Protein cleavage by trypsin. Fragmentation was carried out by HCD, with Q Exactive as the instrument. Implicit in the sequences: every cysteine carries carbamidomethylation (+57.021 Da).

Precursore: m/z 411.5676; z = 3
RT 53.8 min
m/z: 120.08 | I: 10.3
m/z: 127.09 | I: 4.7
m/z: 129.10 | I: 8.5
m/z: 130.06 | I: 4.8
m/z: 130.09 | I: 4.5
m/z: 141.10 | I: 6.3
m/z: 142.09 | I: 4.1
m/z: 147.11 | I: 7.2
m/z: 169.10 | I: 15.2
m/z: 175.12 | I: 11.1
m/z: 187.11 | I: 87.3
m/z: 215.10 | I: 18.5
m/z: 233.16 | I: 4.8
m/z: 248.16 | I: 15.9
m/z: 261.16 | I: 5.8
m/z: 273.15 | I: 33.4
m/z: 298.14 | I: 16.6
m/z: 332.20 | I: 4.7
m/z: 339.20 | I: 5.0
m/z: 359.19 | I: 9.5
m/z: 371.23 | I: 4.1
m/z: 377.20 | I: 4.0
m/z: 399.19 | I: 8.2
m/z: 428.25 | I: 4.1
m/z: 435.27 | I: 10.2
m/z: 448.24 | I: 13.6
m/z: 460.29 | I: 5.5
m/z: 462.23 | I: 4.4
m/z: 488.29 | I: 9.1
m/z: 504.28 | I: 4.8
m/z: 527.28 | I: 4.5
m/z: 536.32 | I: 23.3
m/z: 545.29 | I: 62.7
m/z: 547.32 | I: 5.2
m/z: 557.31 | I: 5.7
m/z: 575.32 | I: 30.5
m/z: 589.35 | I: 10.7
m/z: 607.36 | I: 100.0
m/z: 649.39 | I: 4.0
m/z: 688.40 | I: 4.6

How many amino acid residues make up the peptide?
The peptide is 11 residues long.

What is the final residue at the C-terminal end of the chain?
Lysine, written K.

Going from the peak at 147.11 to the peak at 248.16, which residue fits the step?
The interval measures 101.05 and matches threonine (T), residue mass 101.05.

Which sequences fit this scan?
DKLFALPAETK
Estimated confidence: very strong, 99%

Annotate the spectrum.
y1 147.11; y2 248.16; y3 377.20; y4 448.24; y5 545.29; y5^2 273.15; b4 504.28; b5 575.32; b6 688.40; y1-18 129.10; y1-17 130.09; y3-18 359.19; y5-18 527.28; b3-18 339.20; b5-18 557.31; internal-PAE 298.14; internal-LFA 332.20; internal-PAET 399.19; internal-KLFA 460.29; immonium F 120.08

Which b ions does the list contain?
b4, b5 and b6.

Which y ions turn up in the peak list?
y1, y2, y3, y4 and y5.

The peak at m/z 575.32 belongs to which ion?
m/z 575.32: b5, the first 5 residues (DKLFA), charge 1+.

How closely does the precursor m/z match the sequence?
Compared with the calculated m/z (411.5677), the error amounts to -0.2 ppm.